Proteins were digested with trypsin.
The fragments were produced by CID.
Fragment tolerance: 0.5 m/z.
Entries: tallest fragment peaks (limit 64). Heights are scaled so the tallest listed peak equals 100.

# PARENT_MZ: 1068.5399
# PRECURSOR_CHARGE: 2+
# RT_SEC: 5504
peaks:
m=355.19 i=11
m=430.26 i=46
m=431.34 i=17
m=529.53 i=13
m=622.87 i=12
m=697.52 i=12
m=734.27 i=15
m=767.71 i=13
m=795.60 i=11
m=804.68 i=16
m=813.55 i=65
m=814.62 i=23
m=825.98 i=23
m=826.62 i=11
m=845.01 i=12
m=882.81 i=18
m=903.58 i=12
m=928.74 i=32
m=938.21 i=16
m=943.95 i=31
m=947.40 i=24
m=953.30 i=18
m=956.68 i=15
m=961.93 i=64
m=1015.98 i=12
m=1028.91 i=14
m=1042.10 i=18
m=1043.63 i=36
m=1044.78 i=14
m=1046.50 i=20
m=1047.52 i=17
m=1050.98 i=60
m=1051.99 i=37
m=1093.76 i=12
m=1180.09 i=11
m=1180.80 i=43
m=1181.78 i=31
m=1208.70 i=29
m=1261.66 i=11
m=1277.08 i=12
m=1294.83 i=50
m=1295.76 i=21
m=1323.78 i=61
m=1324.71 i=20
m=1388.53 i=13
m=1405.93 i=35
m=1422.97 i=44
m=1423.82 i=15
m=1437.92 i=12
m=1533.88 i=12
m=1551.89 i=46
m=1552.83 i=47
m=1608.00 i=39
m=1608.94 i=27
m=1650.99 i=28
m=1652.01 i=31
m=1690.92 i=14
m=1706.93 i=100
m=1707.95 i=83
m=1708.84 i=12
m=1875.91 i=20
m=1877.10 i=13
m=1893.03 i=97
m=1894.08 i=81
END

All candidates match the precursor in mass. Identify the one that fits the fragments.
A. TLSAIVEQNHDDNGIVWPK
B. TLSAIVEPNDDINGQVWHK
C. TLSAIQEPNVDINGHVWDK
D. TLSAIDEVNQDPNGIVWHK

A. Match counts for b and y ions: 23 for A, 7 for B, 8 for C and 5 for D.

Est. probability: 99%
Fragment matches:
b4-H2O+ 355.19
y3+ 430.26
y3+ 13C 431.34
y4+ 529.53
y13-H2O++ 767.71
y7-H2O+ 795.60
b15++ 804.68
y7+ 813.55
y14++ 825.98
y15++ 882.81
y8+ 928.74
b17++ 947.40
b9+ 956.68
y17++ 961.93
y9+ 1043.63
y9+ 13C 1044.78
b10+ 1093.76
y10+ 1180.80
y10+ 13C 1181.78
b11+ 1208.70
y11+ 1294.83
y11+ 13C 1295.76
b12+ 1323.78
b12+ 13C 1324.71
y12+ 1422.97
y12+ 13C 1423.82
b13+ 1437.92
y13-H2O+ 1533.88
y13+ 1551.89
y13+ 13C 1552.83
b15+ 1608.00
b15+ 13C 1608.94
y14+ 1650.99
y14+ 13C 1652.01
b16+ 1706.93
b16+ 13C 1707.95
b17-NH3+ 1875.91
b17-NH3+ 13C 1877.10
b17+ 1893.03
b17+ 13C 1894.08